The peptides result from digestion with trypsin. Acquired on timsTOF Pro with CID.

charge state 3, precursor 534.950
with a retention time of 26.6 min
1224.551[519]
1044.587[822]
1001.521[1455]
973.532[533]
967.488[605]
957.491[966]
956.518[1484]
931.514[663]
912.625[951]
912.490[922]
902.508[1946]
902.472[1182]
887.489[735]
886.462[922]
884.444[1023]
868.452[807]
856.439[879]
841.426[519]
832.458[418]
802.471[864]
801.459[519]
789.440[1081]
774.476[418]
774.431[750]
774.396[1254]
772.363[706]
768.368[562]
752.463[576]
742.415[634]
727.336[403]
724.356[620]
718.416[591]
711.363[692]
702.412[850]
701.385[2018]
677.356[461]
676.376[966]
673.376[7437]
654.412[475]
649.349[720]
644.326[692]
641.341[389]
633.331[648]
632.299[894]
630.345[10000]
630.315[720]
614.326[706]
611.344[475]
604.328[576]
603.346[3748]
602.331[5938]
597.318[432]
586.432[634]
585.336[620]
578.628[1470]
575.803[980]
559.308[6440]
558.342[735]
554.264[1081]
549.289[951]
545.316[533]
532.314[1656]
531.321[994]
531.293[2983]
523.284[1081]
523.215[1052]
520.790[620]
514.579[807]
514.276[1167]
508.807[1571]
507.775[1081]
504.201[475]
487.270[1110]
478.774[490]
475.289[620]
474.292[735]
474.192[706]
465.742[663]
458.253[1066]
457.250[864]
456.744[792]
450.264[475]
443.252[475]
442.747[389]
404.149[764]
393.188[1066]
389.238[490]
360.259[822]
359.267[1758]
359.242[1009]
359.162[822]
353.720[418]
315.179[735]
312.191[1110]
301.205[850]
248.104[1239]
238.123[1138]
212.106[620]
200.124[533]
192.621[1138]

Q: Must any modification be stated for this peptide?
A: Yes, it has deamidation on N13.

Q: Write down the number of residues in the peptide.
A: 16 residues in total.

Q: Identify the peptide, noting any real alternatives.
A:
* RGTPFAAQTAAGN[Deamidated]AIR, 0.98

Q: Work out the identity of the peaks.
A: 315.179 = b3, 359.242 = y3, 456.744 = b9-H2O 2+, 457.250 = y4-NH3, 465.742 = b9 2+, 487.270 = y10 2+, 531.293 = y5, 559.308 = b5, 602.331 = y6, 630.345 = b6, 673.376 = y7, 701.385 = b7, 774.396 = y8, 884.444 = y9-H2O, 902.472 = y9, 912.490 = b9-H2O, 973.532 = y10, 1001.521 = b10

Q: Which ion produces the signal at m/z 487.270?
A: The signal at m/z 487.270 corresponds to y10 2+, namely the last 10 residues (AQTAAGNAIR), charge 2+.

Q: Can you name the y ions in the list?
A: y3, y5, y6, y7, y8, y9 and y10.

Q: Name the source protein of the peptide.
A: Small ribosomal subunit protein uS11c (rps11, P56802), residues 66 to 81.